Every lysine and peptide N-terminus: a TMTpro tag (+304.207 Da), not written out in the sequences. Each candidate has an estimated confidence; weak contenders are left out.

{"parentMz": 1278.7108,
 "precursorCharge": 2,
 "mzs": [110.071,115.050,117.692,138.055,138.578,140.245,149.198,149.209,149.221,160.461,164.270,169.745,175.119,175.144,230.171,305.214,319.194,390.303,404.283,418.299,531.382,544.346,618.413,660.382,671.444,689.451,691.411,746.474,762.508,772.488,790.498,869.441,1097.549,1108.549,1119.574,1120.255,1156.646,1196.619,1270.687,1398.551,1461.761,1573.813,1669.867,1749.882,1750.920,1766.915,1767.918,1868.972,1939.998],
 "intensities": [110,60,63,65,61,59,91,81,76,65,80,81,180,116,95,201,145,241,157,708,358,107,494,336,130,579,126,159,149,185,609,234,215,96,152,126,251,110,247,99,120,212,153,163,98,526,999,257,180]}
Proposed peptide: LLSATPPSSQNPATNIPLQFR, probability 0.99
Calculated mass: 2555.4032 Da | Precursor error: +1.5 ppm | Cleavages seen: 10 of 20 | Protein: Neutrophilic granule protein (Ngp, O08692) | Position in protein: 50-70 | Precursor neutral mass: 2555.407 Da | Order not shown by the fragments: P7-Q10, P12-I16, P17-F20
Peak assignments: {"175.119": "y1", "305.214": "tag ion", "390.303": "a1", "418.299": "b1", "531.382": "b2", "618.413": "b3", "660.382": "y5", "671.444": "b4-H2O", "689.451": "b4", "762.508": "a5", "772.488": "b5-H2O", "790.498": "b5", "1156.646": "y10", "1270.687": "y11", "1669.867": "y15", "1749.882": "y16-NH3", "1766.915": "y16", "1767.918": "y16 M+1"}

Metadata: Organism of origin: Mus musculus. Recorded for this sample: strain: C57BL/6J; genotype: wild type; mixed in run: ages 6, 15, 24 and 30 months. Digest: trypsin. Measured on Orbitrap Fusion Lumos.